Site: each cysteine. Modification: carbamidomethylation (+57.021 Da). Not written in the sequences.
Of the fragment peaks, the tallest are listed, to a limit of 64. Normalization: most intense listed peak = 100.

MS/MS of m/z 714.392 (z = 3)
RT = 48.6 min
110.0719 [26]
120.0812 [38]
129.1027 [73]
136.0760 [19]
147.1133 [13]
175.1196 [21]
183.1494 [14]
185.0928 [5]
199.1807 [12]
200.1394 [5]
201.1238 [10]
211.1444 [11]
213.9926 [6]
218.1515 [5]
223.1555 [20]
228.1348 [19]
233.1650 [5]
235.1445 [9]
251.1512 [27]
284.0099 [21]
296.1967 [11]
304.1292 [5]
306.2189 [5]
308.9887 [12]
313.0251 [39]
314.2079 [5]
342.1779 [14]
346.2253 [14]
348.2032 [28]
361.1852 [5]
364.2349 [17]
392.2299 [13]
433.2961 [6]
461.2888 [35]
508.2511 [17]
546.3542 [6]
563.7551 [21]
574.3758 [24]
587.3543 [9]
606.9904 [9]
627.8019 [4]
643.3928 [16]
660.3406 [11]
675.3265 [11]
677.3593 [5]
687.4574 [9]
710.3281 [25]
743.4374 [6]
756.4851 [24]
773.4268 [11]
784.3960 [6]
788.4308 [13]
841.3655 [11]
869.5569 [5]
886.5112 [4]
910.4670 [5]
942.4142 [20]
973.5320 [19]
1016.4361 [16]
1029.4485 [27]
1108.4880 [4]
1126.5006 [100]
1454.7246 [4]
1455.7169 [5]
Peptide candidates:
1) IPLHIISIKPSTM(ox)WFGER, probability 75%
2) IPLHIISIKPSTMW(ox)FGER, probability 25%
The peaks do not settle the modification site.
Species: Homo sapiens
Neutral mass: 2140.154 Da
Ions assigned (top candidate):
ion	m/z
Imm-H	110.0719
Imm-F	120.0812
y1	175.1196
a2	183.1494
int. PS	185.0928
int. IS	201.1238
b2	211.1444
int. LH-28	223.1555
int. LH	251.1512
int. IIS-18	296.1967
b3-18	306.2189
int. IIS	314.2079
int. PLH	348.2032
y3	361.1852
int. LHI	364.2349
a4	433.2961
b4	461.2888
y4	508.2511
y9(2+)	563.7551
b5	574.3758
y10(2+)	627.8019
b6	687.4574
b7-18	756.4851
y13(2+)	784.3960
y6	841.3655
b8-18	869.5569
y7	942.4142
y8	1029.4485
y9-18	1108.4880
y9	1126.5006
y12	1454.7246
y12 isotope	1455.7169

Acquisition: The sample was obtained from Homo sapiens. The proteins underwent trypsin digestion. MS/MS fragmentation: HCD.